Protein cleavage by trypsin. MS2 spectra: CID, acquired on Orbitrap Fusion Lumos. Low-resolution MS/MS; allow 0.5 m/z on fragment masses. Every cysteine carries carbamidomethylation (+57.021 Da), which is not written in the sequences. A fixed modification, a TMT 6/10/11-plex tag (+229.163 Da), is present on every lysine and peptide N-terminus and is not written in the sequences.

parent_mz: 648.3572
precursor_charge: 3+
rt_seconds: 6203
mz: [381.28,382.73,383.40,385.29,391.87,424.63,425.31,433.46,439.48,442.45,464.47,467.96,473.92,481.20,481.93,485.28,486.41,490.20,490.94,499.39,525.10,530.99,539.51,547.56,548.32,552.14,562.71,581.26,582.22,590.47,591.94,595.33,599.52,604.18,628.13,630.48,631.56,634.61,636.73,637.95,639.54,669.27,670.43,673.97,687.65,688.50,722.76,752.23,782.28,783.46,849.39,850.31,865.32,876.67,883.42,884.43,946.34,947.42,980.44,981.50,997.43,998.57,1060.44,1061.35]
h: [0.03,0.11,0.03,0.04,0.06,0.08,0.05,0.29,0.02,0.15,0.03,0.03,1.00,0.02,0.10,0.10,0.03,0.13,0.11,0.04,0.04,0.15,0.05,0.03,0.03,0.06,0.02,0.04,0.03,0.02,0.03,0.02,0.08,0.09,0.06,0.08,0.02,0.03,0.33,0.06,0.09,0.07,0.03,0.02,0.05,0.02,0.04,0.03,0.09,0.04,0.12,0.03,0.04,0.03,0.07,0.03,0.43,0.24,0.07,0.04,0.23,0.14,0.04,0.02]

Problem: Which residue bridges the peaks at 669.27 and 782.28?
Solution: The separation is 113.01, consistent with leucine or isoleucine (L/I) at residue mass 113.08.

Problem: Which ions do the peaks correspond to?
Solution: 473.92: y8++, 946.34: y8+, 947.42: y8+ isotope, 997.43: b8+, 530.99: y9++, 998.57: b8+ isotope, 490.20: b8-H2O++, 849.39: y7+, 485.28: b3+, 481.93: y9-H3PO4++, 782.28: b6+, 424.63: y8-H3PO4++, 883.42: b7+, 669.27: b5+, 552.14: y4+, 581.26: y10++, 783.46: b6+ isotope, 1060.44: y9+, 850.31: y7+ isotope, 884.43: b7+ isotope, 752.23: y6+, 670.43: b5+ isotope, 486.41: b3+ isotope, 1061.35: y9+ isotope

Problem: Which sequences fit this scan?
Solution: AALPSLTNPPSLS[+79.9663]PIR - probable

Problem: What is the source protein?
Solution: Huntingtin (HTT, P42858), residues 1167 to 1182.

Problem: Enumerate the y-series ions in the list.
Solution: y4, y6, y7, y8, y9 and y10.